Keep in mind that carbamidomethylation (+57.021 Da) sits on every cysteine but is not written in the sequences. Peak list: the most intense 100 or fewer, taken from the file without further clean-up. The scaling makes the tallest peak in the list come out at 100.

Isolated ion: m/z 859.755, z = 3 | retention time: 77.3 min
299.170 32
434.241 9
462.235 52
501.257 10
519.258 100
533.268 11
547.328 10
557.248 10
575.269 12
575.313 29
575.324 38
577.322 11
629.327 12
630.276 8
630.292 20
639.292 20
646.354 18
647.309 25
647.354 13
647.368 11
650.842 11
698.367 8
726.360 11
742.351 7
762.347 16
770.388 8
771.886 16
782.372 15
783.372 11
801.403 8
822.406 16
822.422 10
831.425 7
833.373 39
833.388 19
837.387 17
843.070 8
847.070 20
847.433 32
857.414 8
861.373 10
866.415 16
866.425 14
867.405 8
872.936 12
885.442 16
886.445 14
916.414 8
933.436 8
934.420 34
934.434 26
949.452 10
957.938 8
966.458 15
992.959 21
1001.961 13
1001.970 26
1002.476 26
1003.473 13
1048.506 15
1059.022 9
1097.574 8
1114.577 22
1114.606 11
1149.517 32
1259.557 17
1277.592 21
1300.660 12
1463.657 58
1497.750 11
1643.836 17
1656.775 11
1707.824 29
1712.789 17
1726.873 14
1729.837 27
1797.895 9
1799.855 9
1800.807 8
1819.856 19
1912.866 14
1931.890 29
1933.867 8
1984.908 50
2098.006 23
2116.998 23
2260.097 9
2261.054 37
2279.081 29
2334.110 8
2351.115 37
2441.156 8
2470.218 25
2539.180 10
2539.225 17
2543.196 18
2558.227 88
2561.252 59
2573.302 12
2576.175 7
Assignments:
- 519.258: y4+
- 647.309: y5+ +Q
- 762.347: y6+ +D
- 833.373: y7+ +A
- 934.420: y8+ +T
- 1149.517: y10+ +NT
- 575.269: y10++
- 1277.592: y11+ +Q
- 639.292: y11++
- 1463.657: y12+ +W
- 837.387: y14++ +PL
- 1931.890: y17+ +NSG
- 966.458: y17++
- 1001.970: y18++ +A
- 2279.081: y20+ +YI
- 299.170: b3+ +NLA
- 462.235: b4+ +Y
- 575.324: b5+ +I
- 646.354: b6+ +A
- 847.433: b8+ +NS
- 1114.577: b11+ +GPL
- 1300.660: b12+ +W
- 1643.836: b15+ +QNT
- 630.292: y5-NH3+
- 916.414: y8-H2O+
- 1259.557: y11-H2O+
- 1656.775: y14-NH3+
- 1712.789: y15-H2O+
- 857.414: y15-NH3++
- 1799.855: y16-H2O+
- 1800.807: y16-NH3+
- 957.938: y17-NH3++
- 1984.908: y18-H2O+
- 992.959: y18-H2O++
- 2098.006: y19-H2O+
- 2261.054: y20-H2O+
- 629.327: b6-NH3+
- 1097.574: b11-NH3+
- 1726.873: b16-H2O+
- 1797.895: b17-H2O+
- 434.241: a4+
- 547.328: a5+
- 647.354: b6+ M+1
- 1002.476: y18++ M+1
Hits: {"NLAYIANSGPLWQNTTADQPGW(diox)K": "85%"}
Elemental formula: C115H169N31O37 | Calculated monoisotopic mass: 2576.2296 Da | Matched intensity: 54%

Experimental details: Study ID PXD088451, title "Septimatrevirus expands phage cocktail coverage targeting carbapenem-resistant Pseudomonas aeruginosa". The proteins were cleaved with trypsin. For these measurements the instrument was timsTOF HT.